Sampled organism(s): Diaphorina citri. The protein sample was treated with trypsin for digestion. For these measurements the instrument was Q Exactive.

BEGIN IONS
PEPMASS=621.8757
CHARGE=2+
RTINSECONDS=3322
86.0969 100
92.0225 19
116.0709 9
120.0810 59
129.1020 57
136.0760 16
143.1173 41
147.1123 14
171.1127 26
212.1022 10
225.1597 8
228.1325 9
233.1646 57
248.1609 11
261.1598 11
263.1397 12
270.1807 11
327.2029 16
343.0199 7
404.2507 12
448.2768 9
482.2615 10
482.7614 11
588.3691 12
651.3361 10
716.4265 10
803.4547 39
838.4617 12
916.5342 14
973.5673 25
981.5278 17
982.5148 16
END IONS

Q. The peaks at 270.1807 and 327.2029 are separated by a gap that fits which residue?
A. gap=57.0222; residue=glycine (G); residue mass=57.0215

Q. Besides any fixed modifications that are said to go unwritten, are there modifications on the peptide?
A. Modifications to report: none.

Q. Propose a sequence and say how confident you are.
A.
1. GLVGISQLASGLK | confident

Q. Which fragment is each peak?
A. 147.1123 -> y1 +K, 404.2507 -> y4 +SGL, 588.3691 -> y6 +LA, 716.4265 -> y7 +Q, 803.4547 -> y8 +S, 916.5342 -> y9 +I, 973.5673 -> y10 +G, 171.1127 -> b2 +GL, 270.1807 -> b3 +V, 327.2029 -> b4 +G, 129.1020 -> y1-H2O, 143.1173 -> a2, 86.0969 -> imm. L/I

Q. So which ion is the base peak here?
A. m/z 86.0969 is labelled imm. L/I, which refers to the immonium ion of leucine or isoleucine.

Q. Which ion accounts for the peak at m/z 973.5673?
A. m/z 973.5673, ion y10, the last 10 residues (GISQLASGLK), charge 1+.

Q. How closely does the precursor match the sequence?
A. Using the theoretical m/z of 621.8744, one obtains an error of +2.0 ppm.

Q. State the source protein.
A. Uncharacterized protein LOC103507066 isoform X1 (LOC103507066, A0A1S3CXA8), residues 36 to 48.